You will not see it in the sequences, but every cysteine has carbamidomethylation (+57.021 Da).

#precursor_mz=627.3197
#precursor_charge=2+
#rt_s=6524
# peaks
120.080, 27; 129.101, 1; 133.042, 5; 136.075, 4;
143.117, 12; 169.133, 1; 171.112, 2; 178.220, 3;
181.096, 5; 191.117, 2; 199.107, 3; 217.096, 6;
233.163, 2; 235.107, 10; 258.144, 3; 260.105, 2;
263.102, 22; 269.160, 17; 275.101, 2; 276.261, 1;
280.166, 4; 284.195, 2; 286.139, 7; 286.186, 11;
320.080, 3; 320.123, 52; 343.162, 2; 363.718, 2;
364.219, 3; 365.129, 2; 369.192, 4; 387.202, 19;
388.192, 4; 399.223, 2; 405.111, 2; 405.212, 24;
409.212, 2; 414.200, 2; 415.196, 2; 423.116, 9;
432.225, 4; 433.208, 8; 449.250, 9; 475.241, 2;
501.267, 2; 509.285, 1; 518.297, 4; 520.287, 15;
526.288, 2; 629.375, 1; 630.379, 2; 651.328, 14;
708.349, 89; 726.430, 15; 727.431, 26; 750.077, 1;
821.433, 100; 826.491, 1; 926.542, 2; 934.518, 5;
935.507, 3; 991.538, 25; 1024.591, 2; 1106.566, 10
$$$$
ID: FDGILGMAYPR(me)
Match probability: 90%
Alternatives: nothing close
Modifications: methylation on R11
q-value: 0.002
Protein: Cathepsin D (CTSD, P07339)
Measured neutral mass: 1252.625 Da
Peaks accounted for: 286.19 -> y2, 449.25 -> y3, 520.29 -> y4, 651.33 -> y5, 708.35 -> y6, 821.43 -> y7, 934.52 -> y8, 991.54 -> y9, 1106.57 -> y10, 263.10 -> b2, 320.12 -> b3, 433.21 -> b4, 269.16 -> y2-NH3, 432.23 -> y3-NH3, 415.20 -> b4-H2O, 235.11 -> a2, 405.21 -> a4, 143.12 -> internal GI-CO, 171.11 -> internal GI, 260.11 -> internal GMA, 284.20 -> internal GIL, 286.14 -> internal DGI, 399.22 -> internal DGIL, 120.08 -> F immonium, 136.08 -> Y immonium

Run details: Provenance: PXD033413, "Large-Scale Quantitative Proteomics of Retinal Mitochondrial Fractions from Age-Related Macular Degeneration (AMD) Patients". The sample comes from Homo sapiens. The digesting enzyme was trypsin. Instrument | Orbitrap Fusion Lumos.